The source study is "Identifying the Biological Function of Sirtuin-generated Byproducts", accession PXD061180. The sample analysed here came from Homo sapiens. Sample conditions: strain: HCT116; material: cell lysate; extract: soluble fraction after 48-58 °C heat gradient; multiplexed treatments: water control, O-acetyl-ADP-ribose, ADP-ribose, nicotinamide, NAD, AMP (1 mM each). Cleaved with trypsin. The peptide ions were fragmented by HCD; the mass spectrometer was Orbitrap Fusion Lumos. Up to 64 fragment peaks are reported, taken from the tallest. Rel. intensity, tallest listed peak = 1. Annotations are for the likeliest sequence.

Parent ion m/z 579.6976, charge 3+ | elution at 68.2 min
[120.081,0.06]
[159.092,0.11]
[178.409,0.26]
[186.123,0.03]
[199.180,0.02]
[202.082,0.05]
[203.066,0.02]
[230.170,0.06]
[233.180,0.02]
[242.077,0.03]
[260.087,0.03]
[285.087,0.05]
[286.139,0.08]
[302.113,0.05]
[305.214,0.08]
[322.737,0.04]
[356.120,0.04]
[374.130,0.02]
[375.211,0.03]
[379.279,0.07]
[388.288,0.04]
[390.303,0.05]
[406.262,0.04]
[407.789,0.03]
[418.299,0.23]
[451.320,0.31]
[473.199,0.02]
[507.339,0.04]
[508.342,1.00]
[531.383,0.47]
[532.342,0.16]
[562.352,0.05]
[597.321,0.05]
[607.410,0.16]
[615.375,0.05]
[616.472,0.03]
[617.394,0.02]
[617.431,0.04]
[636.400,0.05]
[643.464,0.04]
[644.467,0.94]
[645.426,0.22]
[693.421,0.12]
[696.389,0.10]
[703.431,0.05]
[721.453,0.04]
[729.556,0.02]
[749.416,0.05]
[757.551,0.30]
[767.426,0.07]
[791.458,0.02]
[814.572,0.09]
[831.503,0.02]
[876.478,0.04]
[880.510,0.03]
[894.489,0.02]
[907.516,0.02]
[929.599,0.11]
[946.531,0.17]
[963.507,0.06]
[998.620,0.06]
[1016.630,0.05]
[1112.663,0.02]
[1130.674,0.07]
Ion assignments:
* 451.320 = y1 +K(tmtpro)
* 508.342 = y2 +G
* 607.410 = y3 +V
* 721.453 = y4 +N
* 418.299 = b1 +(tmtpro)-I
* 531.383 = b2 +I
* 644.467 = b3 +L
* 757.551 = b4 +I
* 814.572 = b5 +G
* 929.599 = b6 +D
* 1016.630 = b7 +S
* 1130.674 = b8 +N
* 791.458 = y5-NH3
* 963.507 = y7-NH3
* 998.620 = b7-H2O
* 1112.663 = b8-H2O
* 390.303 = a1
* 616.472 = a3
* 729.556 = a4
* 202.082 = internal SN
* 203.066 = internal DS
* 242.077 = internal GDS-H2O
* 260.087 = internal GDS
* 286.139 = internal IGD
* 374.130 = internal GDSN
* 305.214 = tag ion
Proposed sequence: (tmtpro)-IILIGDSNVGK(tmtpro)
Assignment confidence: 0.99
Mods: a TMTpro tag on the N-terminus and a TMTpro tag on K11
Chemical formula: C66[13C]14H139N15[15N]4O22
Precursor mass error: +1.0 ppm
Explained intensity: 64%
Source protein: Ras-related protein Rab-19 (RAB19, A4D1S5)
Taxon: Homo sapiens
Order not fixed by the main ion series: none
Probably co-isolated: (tmtpro)-LNIWDVGGQK(tmtpro), 3+, precursor 580.01. Ions: b2 532.342, y3 636.400, b3 645.426, y4 693.421, b4 831.503, y6 907.516, b5 946.531